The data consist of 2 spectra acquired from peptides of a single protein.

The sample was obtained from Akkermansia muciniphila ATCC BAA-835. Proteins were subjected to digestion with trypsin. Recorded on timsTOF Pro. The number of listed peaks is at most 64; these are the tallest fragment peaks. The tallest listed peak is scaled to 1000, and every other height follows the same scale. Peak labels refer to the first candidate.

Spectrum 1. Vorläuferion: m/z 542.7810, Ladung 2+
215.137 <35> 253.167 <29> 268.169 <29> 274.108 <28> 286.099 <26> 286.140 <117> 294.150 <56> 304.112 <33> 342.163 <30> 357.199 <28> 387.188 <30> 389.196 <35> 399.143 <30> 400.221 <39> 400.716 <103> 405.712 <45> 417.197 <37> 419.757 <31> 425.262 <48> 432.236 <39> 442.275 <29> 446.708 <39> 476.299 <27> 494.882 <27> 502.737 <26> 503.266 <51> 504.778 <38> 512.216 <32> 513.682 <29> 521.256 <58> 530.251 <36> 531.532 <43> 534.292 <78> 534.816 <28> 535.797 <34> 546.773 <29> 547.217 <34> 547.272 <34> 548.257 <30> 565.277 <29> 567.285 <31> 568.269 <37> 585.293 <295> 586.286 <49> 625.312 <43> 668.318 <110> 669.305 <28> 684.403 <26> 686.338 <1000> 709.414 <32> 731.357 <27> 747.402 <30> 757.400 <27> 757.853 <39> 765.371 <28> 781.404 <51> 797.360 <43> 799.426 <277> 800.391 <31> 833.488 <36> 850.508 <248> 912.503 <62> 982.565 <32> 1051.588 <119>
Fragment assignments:
686.34: y5
585.29: y4
799.43: y6
286.14: b3
912.50: y7
781.40: y6-H2O
425.26: y3
797.36: b7
400.22: y6++
568.27: y4-NH3
215.14: internal IT
567.29: y4-H2O
399.14: internal TC(+57.02)H
Putative peptide: GDIITC(+57.02)HIR
Chance of being right: 99%
Could also be: none

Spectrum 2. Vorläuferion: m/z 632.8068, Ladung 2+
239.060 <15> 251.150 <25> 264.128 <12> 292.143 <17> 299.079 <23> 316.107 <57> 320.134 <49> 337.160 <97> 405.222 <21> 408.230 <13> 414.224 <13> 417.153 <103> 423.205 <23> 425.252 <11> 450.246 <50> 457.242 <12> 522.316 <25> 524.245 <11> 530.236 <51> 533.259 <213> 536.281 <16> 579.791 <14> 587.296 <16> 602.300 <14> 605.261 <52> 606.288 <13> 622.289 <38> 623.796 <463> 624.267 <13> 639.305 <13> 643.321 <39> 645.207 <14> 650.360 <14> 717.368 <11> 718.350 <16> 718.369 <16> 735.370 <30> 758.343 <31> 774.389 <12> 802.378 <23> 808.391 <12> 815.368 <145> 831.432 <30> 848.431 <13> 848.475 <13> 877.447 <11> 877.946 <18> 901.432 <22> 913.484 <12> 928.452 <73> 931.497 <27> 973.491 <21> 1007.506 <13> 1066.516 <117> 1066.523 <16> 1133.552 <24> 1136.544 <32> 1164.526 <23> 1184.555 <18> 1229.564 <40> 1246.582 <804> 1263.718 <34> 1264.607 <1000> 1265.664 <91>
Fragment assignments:
1264.61: precursor
623.80: precursor-H2O++
533.26: y9++
815.37: y7
417.15: y3
337.16: b3
928.45: y8
316.11: y2
605.26: b6-NH3
530.24: y4
450.25: b4
320.13: b3-NH3
643.32: y5
622.29: b6
1136.54: y10
758.34: y6
831.43: b8-NH3
735.37: b7
931.50: b9-H2O
718.35: b7-NH3
717.37: b7-H2O
Putative peptide: QAHIGDIITC(+57.02)H
Chance of being right: 99%
Could also be: none

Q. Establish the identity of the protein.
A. Large ribosomal subunit protein uL14 (rplN, B2UMS9).

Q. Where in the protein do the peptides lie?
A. QAHIGDIITCH (31-41), GDIITCHIR (35-43).

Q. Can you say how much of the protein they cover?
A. 13 of 121 residues covered (11%).